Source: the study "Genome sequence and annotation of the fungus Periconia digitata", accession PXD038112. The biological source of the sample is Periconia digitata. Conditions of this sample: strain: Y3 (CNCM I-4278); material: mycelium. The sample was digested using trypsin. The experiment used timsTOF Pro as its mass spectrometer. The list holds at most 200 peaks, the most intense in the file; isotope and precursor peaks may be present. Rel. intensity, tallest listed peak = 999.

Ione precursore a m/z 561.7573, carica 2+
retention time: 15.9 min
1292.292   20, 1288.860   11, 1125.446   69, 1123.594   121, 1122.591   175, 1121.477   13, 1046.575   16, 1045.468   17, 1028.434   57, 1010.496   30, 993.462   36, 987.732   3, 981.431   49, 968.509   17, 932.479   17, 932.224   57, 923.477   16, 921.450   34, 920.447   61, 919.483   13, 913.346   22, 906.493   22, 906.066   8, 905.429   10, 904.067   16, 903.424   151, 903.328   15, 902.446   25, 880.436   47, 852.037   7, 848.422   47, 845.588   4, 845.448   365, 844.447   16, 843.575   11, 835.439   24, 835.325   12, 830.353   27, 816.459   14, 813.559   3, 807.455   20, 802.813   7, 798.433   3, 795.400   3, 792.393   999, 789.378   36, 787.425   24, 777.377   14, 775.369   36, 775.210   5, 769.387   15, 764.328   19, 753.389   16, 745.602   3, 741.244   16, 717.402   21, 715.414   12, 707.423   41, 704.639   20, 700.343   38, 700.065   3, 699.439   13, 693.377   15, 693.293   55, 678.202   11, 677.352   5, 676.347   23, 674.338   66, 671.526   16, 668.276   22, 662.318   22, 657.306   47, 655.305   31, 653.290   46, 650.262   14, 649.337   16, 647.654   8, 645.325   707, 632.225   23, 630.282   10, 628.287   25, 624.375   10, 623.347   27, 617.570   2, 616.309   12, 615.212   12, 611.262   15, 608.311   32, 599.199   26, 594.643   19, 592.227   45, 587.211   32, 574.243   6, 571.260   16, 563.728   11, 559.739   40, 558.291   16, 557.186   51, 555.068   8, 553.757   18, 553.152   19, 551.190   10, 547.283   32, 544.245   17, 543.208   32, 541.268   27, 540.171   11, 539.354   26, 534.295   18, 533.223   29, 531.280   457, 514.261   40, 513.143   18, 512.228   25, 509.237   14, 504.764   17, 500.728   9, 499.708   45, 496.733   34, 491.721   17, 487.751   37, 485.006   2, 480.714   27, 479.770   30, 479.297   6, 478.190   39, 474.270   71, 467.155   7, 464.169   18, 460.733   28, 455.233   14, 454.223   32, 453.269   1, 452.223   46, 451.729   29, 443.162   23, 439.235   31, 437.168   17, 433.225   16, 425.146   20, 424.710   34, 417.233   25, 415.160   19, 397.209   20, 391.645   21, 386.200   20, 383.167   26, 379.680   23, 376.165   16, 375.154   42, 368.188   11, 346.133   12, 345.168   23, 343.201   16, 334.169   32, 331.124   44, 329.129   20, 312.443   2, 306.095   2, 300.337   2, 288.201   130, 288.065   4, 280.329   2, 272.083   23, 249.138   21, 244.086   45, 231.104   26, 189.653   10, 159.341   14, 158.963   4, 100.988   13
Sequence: SDQFNGADLR (secure)
Mods: none; Calculated mass: 1121.5102 Da; Precursor error: -9.0 ppm; Bonds covered: 6 of 9; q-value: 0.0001; From protein: AAA+ ATPase domain-containing protein (PDIGIT_LOCUS14798, A0A9W4XRI9); Location: 339-348; Precursor neutral mass: 1121.500 Da; Termini: one end was not made by the enzyme; Order not shown by the fragments: S1-D2, A7-D8, L9-R10
Fragment annotation:
- y2, 288.201
- b3, 331.124
- y3-NH3, 386.200
- y8-H2O 2+, 451.729
- y8-NH3 2+, 452.223
- y8 2+, 460.733
- y4, 474.270
- b4, 478.190
- y9-H2O 2+, 509.237
- y5-NH3, 514.261
- y5, 531.280
- b5, 592.227
- b6-NH3, 632.225
- y6, 645.325
- y7-NH3, 775.369
- y7, 792.393
- b8, 835.325
- y8-H2O, 902.446
- y8-NH3, 903.424
- y8, 920.447
- y8 isotope, 921.450